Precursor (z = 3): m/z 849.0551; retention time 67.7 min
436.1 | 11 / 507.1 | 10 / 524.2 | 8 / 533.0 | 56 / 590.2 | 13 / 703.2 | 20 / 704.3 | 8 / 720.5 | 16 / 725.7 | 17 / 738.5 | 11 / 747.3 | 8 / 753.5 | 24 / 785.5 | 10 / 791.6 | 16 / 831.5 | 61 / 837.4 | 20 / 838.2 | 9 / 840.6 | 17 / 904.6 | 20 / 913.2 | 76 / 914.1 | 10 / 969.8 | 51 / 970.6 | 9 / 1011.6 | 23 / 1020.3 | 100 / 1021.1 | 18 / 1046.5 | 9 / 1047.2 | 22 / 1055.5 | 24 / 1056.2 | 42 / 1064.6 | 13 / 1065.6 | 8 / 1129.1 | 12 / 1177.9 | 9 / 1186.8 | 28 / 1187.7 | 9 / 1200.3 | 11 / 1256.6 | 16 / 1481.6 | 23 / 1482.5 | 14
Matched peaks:
y6	738.5
y9	1064.6
y9²⁺	533.0
y12²⁺	725.7
y15²⁺	913.2
y16²⁺	969.8
y17²⁺	1020.3
y18²⁺	1055.5
y19²⁺	1129.1
y20²⁺	1186.8
y20³⁺	791.6
b3	436.1
b4	507.1
b12	1481.6
b15²⁺	904.6
b20²⁺	1200.3
y6-H2O	720.5
b5-H2O or y10²⁺	590.2
y9-H2O or y18-H2O²⁺	1046.5
y9 isotope	1065.6
b12 isotope	1482.5
Suggested sequence: [Acetyl]-MDFATLDMENRDPNDINNHLK, firm, 99%
Modified residues: acetylation on the N-terminus
Precursor mass error: +2.4 ppm
Explained intensity: 61%
Bond coverage: 10 of 20
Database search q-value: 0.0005
Source protein: Caveolin (CGI_10028711, K1RAQ0)
Location: 1-21
Residues the ladder does not order: D7-E9, N10-D12, P13-D15, I16-L20

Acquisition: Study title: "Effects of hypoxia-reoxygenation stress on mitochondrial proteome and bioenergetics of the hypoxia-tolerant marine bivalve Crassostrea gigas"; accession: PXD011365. Taxonomy: Magallana gigas. Recorded for this sample: material: gill mitochondria. Enzymatic digestion was performed using trypsin. Ions fragmented via CID. The fragment scans are low resolution (about ±0.5 m/z).